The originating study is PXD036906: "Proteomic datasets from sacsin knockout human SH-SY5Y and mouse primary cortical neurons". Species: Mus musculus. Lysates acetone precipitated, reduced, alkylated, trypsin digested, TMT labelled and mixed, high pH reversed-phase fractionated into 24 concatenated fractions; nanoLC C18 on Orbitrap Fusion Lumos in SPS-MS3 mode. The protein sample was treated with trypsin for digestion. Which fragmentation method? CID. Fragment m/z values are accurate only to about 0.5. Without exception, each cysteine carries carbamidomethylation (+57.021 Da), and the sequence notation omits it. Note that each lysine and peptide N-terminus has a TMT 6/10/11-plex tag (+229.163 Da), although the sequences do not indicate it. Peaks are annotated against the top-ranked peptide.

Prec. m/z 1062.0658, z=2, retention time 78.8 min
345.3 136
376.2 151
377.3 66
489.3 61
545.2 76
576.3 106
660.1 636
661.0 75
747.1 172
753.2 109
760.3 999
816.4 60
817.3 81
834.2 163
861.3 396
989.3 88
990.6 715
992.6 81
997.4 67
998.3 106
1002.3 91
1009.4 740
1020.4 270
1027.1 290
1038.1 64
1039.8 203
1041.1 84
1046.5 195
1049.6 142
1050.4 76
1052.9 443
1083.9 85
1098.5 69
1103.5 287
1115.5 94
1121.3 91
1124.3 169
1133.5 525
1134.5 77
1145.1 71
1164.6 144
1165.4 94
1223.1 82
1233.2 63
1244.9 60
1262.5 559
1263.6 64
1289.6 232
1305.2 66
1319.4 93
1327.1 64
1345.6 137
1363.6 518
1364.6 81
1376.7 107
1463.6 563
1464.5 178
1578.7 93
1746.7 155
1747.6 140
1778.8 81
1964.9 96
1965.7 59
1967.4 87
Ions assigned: [(376.2, "y1"), (489.3, "y2"), (576.3, "y3"), (760.3, "y5"), (861.3, "y6"), (990.6, "y7"), (1103.5, "y8"), (1289.6, "y9"), (1376.7, "y10"), (1463.6, "y11"), (1578.7, "y12"), (1778.8, "y14"), (345.3, "b1"), (545.2, "b3"), (660.1, "b4"), (747.1, "b5"), (834.2, "b6"), (1020.4, "b7"), (1133.5, "b8"), (1262.5, "b9"), (1363.6, "b10"), (816.4, "b6-H2O"), (1002.3, "b7-H2O"), (1115.5, "b8-H2O"), (1345.6, "b10-H2O"), (1052.9, "parent-H2O^2+"), (661.0, "b4 iso1"), (1134.5, "b8 iso1"), (1263.6, "b9 iso1"), (1364.6, "b10 iso1"), (1464.5, "y11 iso1")]
Candidate peptides:
#1 DLSDSSWIETPSSIK | 0.99
PTMs: only the fixed ones; Backbone bonds with an ion: 12 of 14; Protein: T-box brain protein 1 (Tbr1, Q64336)